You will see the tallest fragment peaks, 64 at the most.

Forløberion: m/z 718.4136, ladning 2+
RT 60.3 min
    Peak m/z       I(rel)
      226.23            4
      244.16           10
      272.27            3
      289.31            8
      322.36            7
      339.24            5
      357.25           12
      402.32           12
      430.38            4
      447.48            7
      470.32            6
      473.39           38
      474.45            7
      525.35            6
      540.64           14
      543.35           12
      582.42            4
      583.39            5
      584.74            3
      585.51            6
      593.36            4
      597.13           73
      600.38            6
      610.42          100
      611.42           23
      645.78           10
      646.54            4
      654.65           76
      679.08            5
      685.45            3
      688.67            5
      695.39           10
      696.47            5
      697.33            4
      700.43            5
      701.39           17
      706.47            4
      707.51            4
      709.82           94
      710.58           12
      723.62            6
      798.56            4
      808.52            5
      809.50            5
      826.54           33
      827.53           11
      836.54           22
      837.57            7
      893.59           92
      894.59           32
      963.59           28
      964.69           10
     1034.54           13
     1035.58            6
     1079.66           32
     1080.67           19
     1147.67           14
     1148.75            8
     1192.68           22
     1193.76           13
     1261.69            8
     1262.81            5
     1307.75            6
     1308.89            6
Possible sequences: {"KDLWGLIHAINR": "firm"}
Mods: none
Theoretical neutral mass: 1434.8096 Da
Precursor error: +2.1 ppm
Matched intensity: 90%
Backbone bonds with an ion: 11 of 11
Measured neutral mass: 1434.813 Da
Ion assignments:
289.31  y2
402.32  y3
473.39  y4
610.42  y5
723.62  y6
836.54  y7
893.59  y8
447.48  y8++
1079.66  y9
540.64  y9++
1192.68  y10
597.13  y10++
1307.75  y11
654.65  y11++
244.16  b2
357.25  b3
543.35  b4
600.38  b5
826.54  b7
963.59  b8
1034.54  b9
1147.67  b10
1261.69  b11
272.27  y2-NH3
593.36  y5-NH3
706.47  y6-NH3
226.23  b2-H2O
339.24  b3-H2O
525.35  b4-H2O
582.42  b5-H2O
583.39  b5-NH3
695.39  b6-H2O
808.52  b7-H2O
685.45  a6
798.56  a7
709.82  precursor-H2O++
474.45  y4 iso1
611.42  y5 iso1
827.53  b7 iso1
837.57  y7 iso1
894.59  y8 iso1
964.69  b8 iso1
1035.58  b9 iso1
1080.67  y9 iso1
1148.75  b10 iso1
1193.76  y10 iso1
1262.81  b11 iso1
1308.89  y11 iso1

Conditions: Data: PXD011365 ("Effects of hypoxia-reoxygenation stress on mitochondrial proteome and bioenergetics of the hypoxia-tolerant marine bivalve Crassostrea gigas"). The sample material stems from Magallana gigas. The sample: material: gill mitochondria. Digestion protease: trypsin. The peptide ions were fragmented by CID. Fragment m/z values are accurate only to about 0.5.